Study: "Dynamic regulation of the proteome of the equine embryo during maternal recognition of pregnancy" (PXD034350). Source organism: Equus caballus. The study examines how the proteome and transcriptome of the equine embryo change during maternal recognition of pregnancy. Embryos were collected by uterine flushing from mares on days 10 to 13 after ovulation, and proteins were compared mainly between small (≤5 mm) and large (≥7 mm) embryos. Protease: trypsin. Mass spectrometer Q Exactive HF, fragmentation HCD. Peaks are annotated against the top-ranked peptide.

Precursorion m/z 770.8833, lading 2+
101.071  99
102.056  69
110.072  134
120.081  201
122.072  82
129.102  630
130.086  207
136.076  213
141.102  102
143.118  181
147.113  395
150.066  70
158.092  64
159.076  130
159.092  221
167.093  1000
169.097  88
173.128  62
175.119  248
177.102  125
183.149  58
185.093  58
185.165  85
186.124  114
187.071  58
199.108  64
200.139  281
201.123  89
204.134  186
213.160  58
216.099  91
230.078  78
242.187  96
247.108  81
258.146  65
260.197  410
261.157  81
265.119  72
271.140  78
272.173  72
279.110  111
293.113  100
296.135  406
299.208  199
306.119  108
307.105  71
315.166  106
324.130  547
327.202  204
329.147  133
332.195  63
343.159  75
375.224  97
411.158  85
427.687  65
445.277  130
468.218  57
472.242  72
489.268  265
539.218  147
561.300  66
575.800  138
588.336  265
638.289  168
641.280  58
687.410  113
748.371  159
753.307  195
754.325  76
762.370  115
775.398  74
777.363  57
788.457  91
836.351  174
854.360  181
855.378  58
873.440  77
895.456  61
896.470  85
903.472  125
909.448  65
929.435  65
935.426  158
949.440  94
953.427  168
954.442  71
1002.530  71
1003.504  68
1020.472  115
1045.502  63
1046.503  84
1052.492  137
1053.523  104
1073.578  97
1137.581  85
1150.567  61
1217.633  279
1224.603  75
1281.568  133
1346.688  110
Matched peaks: 147.11 (y1); 260.20 (y2); 375.22 (y3); 489.27 (y4); 588.34 (y5); 687.41 (y6); 788.46 (y7); 903.47 (y8); 1002.53 (y9); 1217.63 (y11); 1346.69 (y12); 324.13 (b2); 411.16 (b3); 539.22 (b4); 638.29 (b5); 753.31 (b6); 854.36 (b7); 427.69 (b7(2+)); 953.43 (b8); 1052.49 (b9); 1281.57 (b11); 641.28 (b11(2+)); 129.10 (y1-18); 130.09 (y1-17); 242.19 (y2-18); 472.24 (y4-17); 306.12 (b2-18); 836.35 (b7-18); 935.43 (b8-18); 468.22 (b8-18(2+)); 167.09 (a1); 296.14 (a2); 762.37 (p-17(2+)); 173.13 (int(TV-28)); 201.12 (int(TV)); 216.10 (int(SQ)); 230.08 (int(ND)); 315.17 (int(SQV)); 329.15 (int(VND)); 343.16 (int(QVD)); 101.07 (Imm-Q); 102.06 (Imm-E); 110.07 (Imm-H)
Candidates, best first:
- H(cam)ESQVDTVVNDLK | 0.55
- HE(cam)SQVDTVVNDLK | 0.20
- (cam)-HESQVDTVVNDLK | 0.15
The site of the modification is ambiguous.
From protein: Receptor expression-enhancing protein (REEP5, A0A9L0TBL2)
Measured neutral mass: 1539.752 Da